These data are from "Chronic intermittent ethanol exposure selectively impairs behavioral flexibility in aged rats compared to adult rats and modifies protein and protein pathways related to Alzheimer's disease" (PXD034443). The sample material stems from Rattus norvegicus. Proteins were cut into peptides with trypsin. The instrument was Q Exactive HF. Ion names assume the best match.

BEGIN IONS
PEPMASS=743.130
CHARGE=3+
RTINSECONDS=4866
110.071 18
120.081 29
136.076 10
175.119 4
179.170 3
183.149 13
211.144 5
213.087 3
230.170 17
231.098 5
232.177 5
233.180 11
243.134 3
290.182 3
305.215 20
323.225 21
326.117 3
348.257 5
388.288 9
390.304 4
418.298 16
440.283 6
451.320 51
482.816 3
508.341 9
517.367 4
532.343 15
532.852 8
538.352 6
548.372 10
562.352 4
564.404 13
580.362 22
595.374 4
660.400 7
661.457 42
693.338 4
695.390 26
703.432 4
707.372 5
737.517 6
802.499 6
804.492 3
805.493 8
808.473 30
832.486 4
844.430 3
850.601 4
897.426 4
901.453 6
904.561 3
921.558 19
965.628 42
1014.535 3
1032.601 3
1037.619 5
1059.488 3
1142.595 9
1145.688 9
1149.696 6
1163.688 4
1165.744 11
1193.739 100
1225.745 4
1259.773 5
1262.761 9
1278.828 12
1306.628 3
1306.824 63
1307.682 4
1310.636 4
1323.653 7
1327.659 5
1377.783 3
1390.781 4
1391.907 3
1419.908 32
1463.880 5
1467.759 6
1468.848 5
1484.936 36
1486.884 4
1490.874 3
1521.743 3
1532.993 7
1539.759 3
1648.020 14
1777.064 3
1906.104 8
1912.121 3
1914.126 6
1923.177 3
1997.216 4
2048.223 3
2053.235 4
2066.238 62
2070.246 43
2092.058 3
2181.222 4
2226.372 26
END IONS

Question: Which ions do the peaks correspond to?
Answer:
451.320: y1
580.362: y2
695.390: y3
808.473: y4
921.558: y5
1163.688: y7
1262.761: y8
1377.783: y9
1490.874: y10
737.517: b1
850.601: b2
965.628: b3
532.852: b4++
1193.739: b5
1306.824: b6
1419.908: b7
1532.993: b8
1648.020: b9
1777.064: b10
562.352: y2-H2O
1165.744: a5
1278.828: a6
1391.907: a7
305.215: whole tag

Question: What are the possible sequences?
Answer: [TMTpro]-K[TMTpro]LDVEIILDEK[TMTpro]
Est. probability: 0.99
Other possibilities: n/a

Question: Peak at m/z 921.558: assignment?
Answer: Ion y5 is the peak at m/z 921.558: the last 5 residues (ILDEK), charge 1+.

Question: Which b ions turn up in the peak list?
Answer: b1, b2, b3, b4, b5, b6, b7, b8, b9 and b10.